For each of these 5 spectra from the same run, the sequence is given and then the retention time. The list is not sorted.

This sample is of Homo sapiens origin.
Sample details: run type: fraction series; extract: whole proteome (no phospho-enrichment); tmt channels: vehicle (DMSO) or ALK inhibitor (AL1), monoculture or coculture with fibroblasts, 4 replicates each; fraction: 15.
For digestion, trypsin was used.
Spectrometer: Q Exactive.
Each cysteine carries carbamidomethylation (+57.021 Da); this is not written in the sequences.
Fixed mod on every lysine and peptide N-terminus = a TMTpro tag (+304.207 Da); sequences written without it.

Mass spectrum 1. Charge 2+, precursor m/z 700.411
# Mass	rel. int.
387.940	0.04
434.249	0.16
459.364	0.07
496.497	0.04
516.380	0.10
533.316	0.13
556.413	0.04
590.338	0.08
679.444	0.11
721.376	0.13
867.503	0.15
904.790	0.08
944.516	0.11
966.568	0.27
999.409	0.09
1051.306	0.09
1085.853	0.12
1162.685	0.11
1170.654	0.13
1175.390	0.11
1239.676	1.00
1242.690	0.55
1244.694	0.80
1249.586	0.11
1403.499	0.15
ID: EVGMDLK, probability 95%
Labelled peaks: y_6 at 966.568 | b_1 at 434.249 | b_2 at 533.316 | b_3 at 590.338 | b_4 at 721.376
Retention time: 44.7 min

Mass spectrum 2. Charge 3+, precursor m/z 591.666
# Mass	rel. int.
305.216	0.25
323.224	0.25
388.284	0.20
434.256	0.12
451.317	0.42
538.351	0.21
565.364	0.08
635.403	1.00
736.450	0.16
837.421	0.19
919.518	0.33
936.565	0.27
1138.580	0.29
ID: RTCDSITPSK, probability 99%
Labelled peaks: y_1 at 451.317 | y_2 at 538.351 | y_3 at 635.403 | y_4 at 736.450 | y_6 at 936.565 | b_4 at 837.421 | b_7 at 1138.580 | whole tag at 305.216
Retention time: 32.9 min

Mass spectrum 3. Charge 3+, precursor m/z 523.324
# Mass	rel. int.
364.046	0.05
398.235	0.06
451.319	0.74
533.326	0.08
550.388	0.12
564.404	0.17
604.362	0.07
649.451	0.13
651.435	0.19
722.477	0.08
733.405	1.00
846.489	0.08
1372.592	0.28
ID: IDAEIASLK, probability 99%
Labelled peaks: y_1 at 451.319 | y_2 at 564.404 | y_3 at 651.435 | y_4 at 722.477 | b_2 at 533.326 | b_3 at 604.362 | b_4 at 733.405 | b_5 at 846.489
Retention time: 62.9 min

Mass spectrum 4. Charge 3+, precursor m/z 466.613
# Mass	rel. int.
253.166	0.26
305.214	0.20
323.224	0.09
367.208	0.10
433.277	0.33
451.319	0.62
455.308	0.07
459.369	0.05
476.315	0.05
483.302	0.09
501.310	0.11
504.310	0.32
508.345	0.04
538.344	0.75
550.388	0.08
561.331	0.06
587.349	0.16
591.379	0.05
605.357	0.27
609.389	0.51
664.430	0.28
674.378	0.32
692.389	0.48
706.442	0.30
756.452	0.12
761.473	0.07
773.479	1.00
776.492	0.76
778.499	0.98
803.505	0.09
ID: QATSPASK, probability 99%
Labelled peaks: y_1 at 451.319 | y_3 at 609.389 | y_4 at 706.442 | b_1 at 433.277 | b_2 at 504.310 | b_3 at 605.357 | b_4 at 692.389 | y_3-H2O at 591.379 | b_3-H2O at 587.349 | b_4-H2O at 674.378 | a_2 at 476.315 | whole tag at 305.214
Retention time: 29.8 min

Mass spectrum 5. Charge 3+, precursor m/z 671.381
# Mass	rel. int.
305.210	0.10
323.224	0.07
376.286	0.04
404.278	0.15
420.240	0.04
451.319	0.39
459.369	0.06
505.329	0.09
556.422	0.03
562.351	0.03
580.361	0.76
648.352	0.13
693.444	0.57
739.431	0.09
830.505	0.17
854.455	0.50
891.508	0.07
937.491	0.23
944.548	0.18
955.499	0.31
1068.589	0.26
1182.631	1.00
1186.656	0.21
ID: VTYADTLNHLEK, probability 99%
Labelled peaks: y_1 at 451.319 | y_2 at 580.361 | y_3 at 693.444 | y_4 at 830.505 | y_5 at 944.548 | b_1 at 404.278 | b_2 at 505.329 | b_4 at 739.431 | b_5 at 854.455 | b_6 at 955.499 | b_7 at 1068.589 | b_8 at 1182.631 | y_2-H2O at 562.351 | b_6-H2O at 937.491 | a_1 at 376.286
Retention time: 52.4 min